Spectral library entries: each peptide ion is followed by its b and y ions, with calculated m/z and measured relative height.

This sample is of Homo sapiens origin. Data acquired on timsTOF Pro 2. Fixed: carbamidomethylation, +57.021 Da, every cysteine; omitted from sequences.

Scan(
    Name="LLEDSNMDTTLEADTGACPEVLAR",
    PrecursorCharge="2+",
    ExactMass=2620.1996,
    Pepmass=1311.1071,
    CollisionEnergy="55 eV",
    msms=[(246.156, 100, "y2"), (359.240, 83, "y3"), (558.277, 96, "b5"), (672.320, 74, "b6"), (684.404, 74, "y6"), (803.360, 70, "b7"), (844.435, 74, "y7"), (915.472, 83, "y8"), (918.387, 37, "b8"), (972.493, 93, "y9"), (1019.435, 61, "b9"), (1073.541, 27, "y10"), (1188.568, 69, "y11"), (1233.567, 54, "b11"), (1259.605, 10, "y12"), (1362.609, 18, "b12"), (1388.647, 49, "y13"), (1501.732, 36, "y14"), (1548.673, 47, "b14")]
)

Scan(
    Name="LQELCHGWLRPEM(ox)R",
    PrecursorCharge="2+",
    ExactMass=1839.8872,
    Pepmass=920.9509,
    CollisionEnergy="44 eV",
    msms=[(484.277, 9, "b4"), (817.435, 100, "y6"), (838.388, 75, "b7"), (1003.514, 52, "y7"), (1024.467, 56, "b8")]
)

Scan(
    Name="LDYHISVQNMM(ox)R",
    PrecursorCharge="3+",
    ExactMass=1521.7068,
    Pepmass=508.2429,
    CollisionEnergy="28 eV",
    msms=[(321.666, 100, "b5++"), (529.241, 46, "b4"), (567.238, 96, "y4"), (642.325, 53, "b5"), (647.805, 80, "y10++"), (695.296, 65, "y5"), (705.319, 91, "y11++"), (729.357, 51, "b6"), (881.397, 35, "y7")]
)

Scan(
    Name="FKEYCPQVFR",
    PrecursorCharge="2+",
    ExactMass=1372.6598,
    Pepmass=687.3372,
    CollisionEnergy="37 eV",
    msms=[(276.171, 32, "b2"), (322.187, 33, "y2"), (405.213, 28, "b3"), (421.256, 52, "y3"), (549.314, 24, "y4"), (568.277, 21, "b4"), (646.367, 100, "y5"), (728.307, 28, "b5"), (806.398, 37, "y6"), (953.419, 21, "b7"), (969.461, 39, "y7"), (1052.487, 8, "b8"), (1098.504, 56, "y8"), (1199.555, 20, "b9")]
)

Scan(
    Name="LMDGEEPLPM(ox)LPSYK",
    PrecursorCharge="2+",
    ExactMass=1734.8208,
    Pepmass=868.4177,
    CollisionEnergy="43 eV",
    msms=[(310.176, 100, "y2"), (360.159, 74, "b3"), (417.180, 57, "b4"), (494.261, 98, "y4"), (546.223, 83, "b5"), (607.345, 44, "y5"), (675.265, 57, "b6"), (754.380, 53, "y6"), (772.318, 63, "b7"), (851.433, 55, "y7"), (885.402, 78, "b8"), (964.517, 40, "y8"), (1061.570, 54, "y9"), (1190.613, 88, "y10"), (1242.574, 38, "b11"), (1376.677, 71, "y12")]
)

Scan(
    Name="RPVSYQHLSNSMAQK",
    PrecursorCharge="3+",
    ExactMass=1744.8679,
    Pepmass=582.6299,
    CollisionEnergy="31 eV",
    msms=[(239.128, 8, "y4++"), (434.725, 75, "b7++"), (440.262, 95, "b4"), (477.249, 37, "y4"), (491.267, 87, "b8++"), (508.253, 88, "y9++"), (564.281, 49, "y5"), (603.325, 51, "b5"), (635.320, 100, "b11++"), (697.330, 65, "y12++"), (700.841, 24, "b12++"), (731.383, 52, "b6"), (736.359, 81, "b13++"), (765.356, 85, "y7"), (795.391, 25, "y14++"), (868.442, 73, "b7"), (878.440, 73, "y8"), (981.526, 64, "b8"), (1015.499, 73, "y9")]
)

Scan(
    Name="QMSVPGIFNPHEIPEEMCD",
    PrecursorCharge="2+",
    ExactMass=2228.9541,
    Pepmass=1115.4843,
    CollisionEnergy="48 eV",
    msms=[(260.106, 48, "b2"), (347.138, 48, "b3"), (425.116, 100, "y3"), (446.207, 48, "b4"), (543.260, 26, "b5"), (713.365, 34, "b7"), (780.254, 51, "y6"), (860.433, 37, "b8"), (893.338, 28, "y7"), (974.476, 20, "b9"), (1159.439, 16, "y9"), (1370.535, 46, "y11"), (1517.604, 23, "y12")]
)